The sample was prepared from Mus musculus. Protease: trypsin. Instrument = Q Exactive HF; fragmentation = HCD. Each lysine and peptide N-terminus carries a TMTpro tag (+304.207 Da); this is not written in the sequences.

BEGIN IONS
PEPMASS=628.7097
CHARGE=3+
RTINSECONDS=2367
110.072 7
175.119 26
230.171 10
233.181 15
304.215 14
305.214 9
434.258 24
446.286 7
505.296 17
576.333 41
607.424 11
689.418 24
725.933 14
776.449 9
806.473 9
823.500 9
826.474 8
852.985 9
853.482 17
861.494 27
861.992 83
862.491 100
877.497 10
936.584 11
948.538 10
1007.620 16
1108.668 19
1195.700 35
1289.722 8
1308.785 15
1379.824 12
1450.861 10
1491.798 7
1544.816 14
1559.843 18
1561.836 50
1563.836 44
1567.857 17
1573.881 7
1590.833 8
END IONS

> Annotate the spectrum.
175.12 (y_1 +R); 607.42 (y_2 +K); 304.22 (y_2++); 823.50 (y_4 +SE); 936.58 (y_5 +L); 1007.62 (y_6 +A); 1108.67 (y_7 +T); 1195.70 (y_8 +S); 1308.79 (y_9 +L); 1379.82 (y_10 +A); 1450.86 (y_11 +A); 725.93 (y_11++); 434.26 (b_1 +E); 505.30 (b_2 +A); 576.33 (b_3 +A); 689.42 (b_4 +L); 776.45 (b_5 +S); 877.50 (b_6 +T); 948.54 (b_7 +A); 806.47 (y_4-NH3); 305.21 (tag ion)

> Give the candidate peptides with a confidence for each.
EAALSTALSEKR, probability 99%

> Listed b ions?
b1, b2, b3, b4, b5, b6 and b7.

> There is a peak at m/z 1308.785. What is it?
What appears at m/z 1308.785 is y_9, namely the last 9 residues (LSTALSEKR), charge 1+.

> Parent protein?
Prelamin-A/C (Lmna, P48678), residues 145 to 156.

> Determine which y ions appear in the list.
y1, y2, y4, y5, y6, y7, y8, y9, y10 and y11.